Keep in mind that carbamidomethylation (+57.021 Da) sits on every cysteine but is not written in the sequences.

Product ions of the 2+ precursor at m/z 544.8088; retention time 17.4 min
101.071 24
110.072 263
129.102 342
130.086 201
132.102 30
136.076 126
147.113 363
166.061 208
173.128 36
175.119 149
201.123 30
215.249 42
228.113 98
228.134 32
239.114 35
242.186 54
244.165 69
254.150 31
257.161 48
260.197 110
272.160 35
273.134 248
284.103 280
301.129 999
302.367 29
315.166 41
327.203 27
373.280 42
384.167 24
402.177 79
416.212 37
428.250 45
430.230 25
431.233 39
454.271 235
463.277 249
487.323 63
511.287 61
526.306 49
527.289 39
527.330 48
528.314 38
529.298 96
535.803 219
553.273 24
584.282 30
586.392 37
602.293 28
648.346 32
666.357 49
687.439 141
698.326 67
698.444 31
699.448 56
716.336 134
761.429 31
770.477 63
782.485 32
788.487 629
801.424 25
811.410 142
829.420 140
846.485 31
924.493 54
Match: YHTTVNLIK
P(correct): 99%
Competing matches: none close
Molecular formula: C50H81N13O14 | Theoretical neutral mass: 1087.6026 Da | Precursor mass error: +0.4 ppm | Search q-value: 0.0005
Annotation:
301.129  b2
788.487  y7
147.113  y1
129.102  y1-H2O
110.072  imm(H)
463.277  y8++
273.134  a2
454.271  y8-H2O++
535.803  prec-H2O++
130.086  y1-NH3
811.410  b7-H2O
687.439  y6
829.420  b7
716.336  b6
136.076  imm(Y)
260.197  y2
402.177  b3
244.165  y4++
698.326  b6-H2O
487.323  y4
770.477  y7-H2O
924.493  b8-H2O
242.186  y2-H2O
428.250  int TVNL
373.280  y3
315.166  int TVN
416.212  int TTVN
586.392  y5
173.128  int TV-CO
239.114  int HT
228.134  int NL
201.123  int TV
584.282  b5-H2O
602.293  b5
327.203  int VNL
801.424  a7
384.167  b3-H2O

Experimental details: Taxon: Legionella pneumophila. The proteins underwent trypsin digestion. Note that the data were acquired on Q Exactive with HCD fragmentation.